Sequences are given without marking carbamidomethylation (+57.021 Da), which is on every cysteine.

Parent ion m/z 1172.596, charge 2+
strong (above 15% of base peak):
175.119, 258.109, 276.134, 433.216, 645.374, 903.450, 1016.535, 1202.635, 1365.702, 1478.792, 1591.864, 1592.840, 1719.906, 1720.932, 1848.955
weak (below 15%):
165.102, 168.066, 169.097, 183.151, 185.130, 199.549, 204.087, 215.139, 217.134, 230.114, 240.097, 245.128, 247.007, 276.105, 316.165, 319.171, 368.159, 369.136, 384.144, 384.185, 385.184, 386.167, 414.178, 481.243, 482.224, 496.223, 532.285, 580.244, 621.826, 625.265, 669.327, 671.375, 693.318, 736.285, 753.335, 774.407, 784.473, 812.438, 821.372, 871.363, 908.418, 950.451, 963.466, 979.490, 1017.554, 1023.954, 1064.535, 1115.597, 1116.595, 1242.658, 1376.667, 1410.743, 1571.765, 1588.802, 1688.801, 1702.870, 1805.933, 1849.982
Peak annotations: 175.12 (y1 +R) | 319.17 (y3 +SG) | 433.22 (y4 +N) | 532.29 (y5 +V) | 645.37 (y6 +L) | 774.41 (y7 +E) | 903.45 (y8 +E) | 1016.54 (y9 +L) | 1115.60 (y10 +V) | 1202.64 (y11 +S) | 1365.70 (y12 +Y) | 1478.79 (y13 +L) | 1591.86 (y14 +L) | 1719.91 (y15 +Q) | 1848.96 (y16 +E) | 368.16 (b3 +YGF) | 496.22 (b4 +Q) | 625.27 (b5 +E) | 753.34 (b6 +Q) | 979.49 (b8 +LL) | 1702.87 (y15-17) | 736.29 (b6-17) | 230.11 (int. QE-28) | 240.10 (int. QE-18) | 258.11 (int. QE) | 276.13 (int. FQ) | 386.17 (int. QEQ) | 1116.60 (y10 isotope)
Possible peptides:
1) YGFQEQLLYSVLEELVNSGR [99%]
Modifications: none
Molecular formula: C106H162N26O34
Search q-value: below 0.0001
Protein match: E3 UFM1-protein ligase 1 (UFL1, O94874)
Protein's organism: Homo sapiens

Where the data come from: organism=Homo sapiens. Experimental condition: strain: SW1710; material: cultured cells; genotype: empty vector control; health: urothelial carcinoma; medium: DMEM GlutaMAX with 10% fetal calf serum. Protein digestion was performed with trypsin. Recorded with HCD fragmentation (instrument: Q Exactive).